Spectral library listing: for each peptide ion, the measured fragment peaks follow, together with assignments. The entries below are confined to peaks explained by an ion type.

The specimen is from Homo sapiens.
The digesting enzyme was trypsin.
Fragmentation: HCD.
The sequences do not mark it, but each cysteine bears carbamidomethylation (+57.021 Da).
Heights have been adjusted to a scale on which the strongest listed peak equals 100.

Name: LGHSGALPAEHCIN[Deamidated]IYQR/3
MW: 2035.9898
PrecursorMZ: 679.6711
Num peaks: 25
110.072 100 Imm-H
136.076 11 Imm-Y
175.119 31 y1
216.098 20 internal SGA
308.172 60 b3
395.203 25 b4
466.242 42 y3
523.263 23 b6
535.770 25 b11^2
552.767 53 y8^2
617.289 39 y9^2
622.970 87 y16^3
636.345 41 b7
641.975 25 y17^3
673.670 27 precursor-H2O^3
673.999 38 precursor-NH3^3
701.333 95 y11^2
757.877 23 y12^2
821.908 30 y14^2
865.420 63 y15^2
933.477 23 b10
967.468 85 y7
1104.525 12 y8
1105.523 12 y8 M+1
1401.666 29 y11
Certainty: high
Also possible: LGHSGALPAEHCINIYQ[Deamidated]R (very low)

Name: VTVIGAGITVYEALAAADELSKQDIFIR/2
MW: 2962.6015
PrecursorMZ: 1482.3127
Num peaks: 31
175.119 43 y1
282.181 57 b3-H2O
300.192 20 b3
435.270 37 y3
548.354 79 y4
580.346 44 b7-H2O
598.356 49 b7
663.386 29 y5
693.429 36 b8-H2O
711.441 37 b8
791.445 33 y6
794.481 55 b9-H2O
893.545 32 b10-H2O
919.531 23 y7
1006.568 48 y8
1119.659 28 y9
1212.155 20 y22^2
1248.692 68 y10
1276.180 30 y24^2
1332.726 20 y25^2
1363.722 52 y11
1434.767 82 y12
1473.309 28 precursor-H2O^2
1505.795 100 y13
1576.835 95 y14
1689.917 49 y15
1760.957 53 y16
1890.015 35 y17
2053.085 75 y18
2152.110 20 y19
2253.180 43 y20
Certainty: very high

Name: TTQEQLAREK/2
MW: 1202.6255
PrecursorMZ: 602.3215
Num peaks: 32
101.070 43 Imm-Q
129.102 8 y1-H2O
130.086 26 y1-NH3
147.113 15 y1
175.107 68 a2
185.092 20 b2-H2O
203.103 51 b2
230.114 16 internal TQ
258.108 17 internal QE
313.150 31 b3-H2O
331.160 15 b3
386.167 7 internal QEQ
432.256 18 y3
460.203 16 b4
492.267 26 y8-H2O^2
492.760 59 y8-NH3^2
501.271 62 y8^2
503.293 47 y4
542.788 7 y9-H2O^2
543.289 8 y9-H2O^2 M+1
551.795 67 y9^2
593.315 33 precursor-H2O^2
593.812 38 precursor-NH3^2
616.378 48 y5
727.407 7 y6-NH3
744.436 63 y6
855.464 9 y7-H2O
856.454 13 y7-NH3
873.478 100 y7
984.510 19 y8-NH3
1001.536 81 y8
1102.581 7 y9
Certainty: very high